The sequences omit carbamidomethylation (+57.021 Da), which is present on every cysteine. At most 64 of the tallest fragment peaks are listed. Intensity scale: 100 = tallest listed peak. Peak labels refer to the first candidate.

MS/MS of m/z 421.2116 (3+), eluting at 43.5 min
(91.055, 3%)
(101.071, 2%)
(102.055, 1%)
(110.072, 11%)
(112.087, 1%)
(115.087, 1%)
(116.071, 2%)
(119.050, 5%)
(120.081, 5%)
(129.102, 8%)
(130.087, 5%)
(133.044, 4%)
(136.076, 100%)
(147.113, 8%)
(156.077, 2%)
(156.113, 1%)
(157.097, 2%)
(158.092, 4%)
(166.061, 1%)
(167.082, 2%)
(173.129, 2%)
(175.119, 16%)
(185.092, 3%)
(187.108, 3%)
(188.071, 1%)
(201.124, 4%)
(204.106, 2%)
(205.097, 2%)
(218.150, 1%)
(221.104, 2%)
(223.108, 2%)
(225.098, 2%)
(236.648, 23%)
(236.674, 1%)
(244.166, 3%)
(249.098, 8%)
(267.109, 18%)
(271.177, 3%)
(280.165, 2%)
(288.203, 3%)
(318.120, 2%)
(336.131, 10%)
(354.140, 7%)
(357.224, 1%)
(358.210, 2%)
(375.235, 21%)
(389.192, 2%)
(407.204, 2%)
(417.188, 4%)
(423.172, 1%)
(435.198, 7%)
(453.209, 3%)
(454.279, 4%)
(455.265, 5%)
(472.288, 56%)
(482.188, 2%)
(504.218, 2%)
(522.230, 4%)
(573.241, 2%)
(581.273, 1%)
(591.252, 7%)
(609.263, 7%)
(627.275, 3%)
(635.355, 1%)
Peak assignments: 175.12: y1 +R, 288.20: y2 +L, 375.24: y3 +S, 472.29: y4 +P, 236.65: y4 2+, 635.36: y5 +Y, 267.11: b2 +EH, 354.14: b3 +S, 453.21: b4 +V, 627.28: b6 +SS, 158.09: y1-NH3, 271.18: y2-NH3, 357.22: y3-H2O, 358.21: y3-NH3, 454.28: y4-H2O, 455.27: y4-NH3, 249.10: b2-H2O, 336.13: b3-H2O, 435.20: b4-H2O, 522.23: b5-H2O, 609.26: b6-H2O, 102.06: a1, 157.10: int PS-CO, 167.08: int PS-H2O, 173.13: int SL-CO, 185.09: int PS, 187.11: int SV, 201.12: int SL, 225.10: int HS, 110.07: imm H, 112.09: imm R-NH3, 136.08: imm Y
Top hit: EHSVSSYPSLR
Certainty: 99%
PTMs: none; Bond coverage: 8 of 10; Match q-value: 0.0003; Protein match: Sulfhydryl oxidase (CELE_F47B7.2, H2KZY5); Protein positions: 120-130; Organism: Caenorhabditis elegans; Neutral mass: 1260.613 Da

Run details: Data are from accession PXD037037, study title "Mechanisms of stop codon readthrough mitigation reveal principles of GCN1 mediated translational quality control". Species listed for the study: Caenorhabditis elegans and Homo sapiens. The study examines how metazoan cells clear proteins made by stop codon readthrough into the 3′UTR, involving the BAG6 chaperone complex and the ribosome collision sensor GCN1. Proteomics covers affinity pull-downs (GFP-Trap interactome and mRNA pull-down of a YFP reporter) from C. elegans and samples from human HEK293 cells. Protease: trypsin. Instrument used: Q Exactive HF. Fragmentation used: HCD.